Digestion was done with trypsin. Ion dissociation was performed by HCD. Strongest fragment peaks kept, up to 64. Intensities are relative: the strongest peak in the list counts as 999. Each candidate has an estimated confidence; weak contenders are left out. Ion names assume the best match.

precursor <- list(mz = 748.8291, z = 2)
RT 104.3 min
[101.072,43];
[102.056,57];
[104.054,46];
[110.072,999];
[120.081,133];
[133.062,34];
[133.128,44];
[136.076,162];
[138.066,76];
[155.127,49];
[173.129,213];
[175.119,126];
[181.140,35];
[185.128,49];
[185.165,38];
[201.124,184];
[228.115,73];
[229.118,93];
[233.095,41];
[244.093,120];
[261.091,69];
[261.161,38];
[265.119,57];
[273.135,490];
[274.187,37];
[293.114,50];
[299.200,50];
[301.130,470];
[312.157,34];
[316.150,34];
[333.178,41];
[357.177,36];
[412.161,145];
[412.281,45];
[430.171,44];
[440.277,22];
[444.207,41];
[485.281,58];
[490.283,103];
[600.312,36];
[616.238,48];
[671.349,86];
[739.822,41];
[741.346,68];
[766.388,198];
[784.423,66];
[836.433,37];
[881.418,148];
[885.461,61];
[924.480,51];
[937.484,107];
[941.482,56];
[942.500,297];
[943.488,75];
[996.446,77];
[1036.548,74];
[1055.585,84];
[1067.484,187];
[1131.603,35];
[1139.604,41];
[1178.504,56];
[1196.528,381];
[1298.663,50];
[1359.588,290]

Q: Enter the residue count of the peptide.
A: Its length is 12 residues.

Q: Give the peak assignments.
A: 102.056 imm(E); 104.054 imm(M); 110.072 imm(H); 120.081 imm(F); 136.076 imm(Y); 175.119 y1; 185.128 AI internal; 233.095 EM-CO internal; 261.091 EM internal; 265.119 YE-CO internal; 273.135 a2; 293.114 YE internal; 301.130 b2; 412.161 b3-H2O; 430.171 b3; 490.283 y4; 616.238 b5; 739.822 precursor-H2O++; 766.388 y6; 881.418 y7; 996.446 y8; 1067.484 y9; 1178.504 y10-H2O; 1196.528 y10; 1359.588 y11

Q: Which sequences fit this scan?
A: HYEADDFEMAIR
Confidence: secure
Next best: none

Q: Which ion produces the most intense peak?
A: mz=110.072; ion=imm(H); description=the immonium ion of histidine

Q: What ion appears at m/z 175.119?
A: m/z 175.119 corresponds to y1, i.e. the last residue (R), charge 1+.